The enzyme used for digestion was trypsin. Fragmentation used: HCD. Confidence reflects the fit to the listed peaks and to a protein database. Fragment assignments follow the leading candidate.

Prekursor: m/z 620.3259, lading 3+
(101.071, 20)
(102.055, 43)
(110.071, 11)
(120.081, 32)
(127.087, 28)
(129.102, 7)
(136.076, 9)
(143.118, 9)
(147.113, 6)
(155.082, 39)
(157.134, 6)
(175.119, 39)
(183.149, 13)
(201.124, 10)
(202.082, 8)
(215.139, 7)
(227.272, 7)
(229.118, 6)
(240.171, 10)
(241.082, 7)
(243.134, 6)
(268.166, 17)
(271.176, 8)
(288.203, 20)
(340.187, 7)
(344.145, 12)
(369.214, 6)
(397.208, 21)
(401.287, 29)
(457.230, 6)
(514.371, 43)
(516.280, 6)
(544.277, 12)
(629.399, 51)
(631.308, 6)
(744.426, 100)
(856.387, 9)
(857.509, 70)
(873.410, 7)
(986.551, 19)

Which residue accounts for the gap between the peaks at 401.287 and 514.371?
The match is leucine or isoleucine (L/I): gap 113.084, residue mass 113.084.

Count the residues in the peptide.
Peptide length = 16 residues.

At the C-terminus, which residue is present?
R, arginine.

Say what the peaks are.
  175.119 y1 +R
  288.203 y2 +I
  401.287 y3 +I
  514.371 y4 +L
  629.399 y5 +D
  744.426 y6 +D
  857.509 y7 +L
  986.551 y8 +E
  155.082 b2 +GP
  268.166 b3 +I
  397.208 b4 +E
  544.277 b5 +F
  631.308 b6 +S
  873.410 b8 +NQ
  271.176 y2-NH3
  856.387 b8-NH3
  127.087 a2
  240.171 a3
  369.214 a4
  516.280 a5
  201.124 internal-LD-CO
  202.082 internal-SN
  215.139 internal-IE-CO
  229.118 internal-LD
  243.134 internal-IE
  340.187 internal-PIE
  344.145 internal-LDD
  457.230 internal-LDDL
  101.071 immonium Q
  102.055 immonium E
  120.081 immonium F

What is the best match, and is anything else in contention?
GPIEFSNQELDDLIIR - 0.99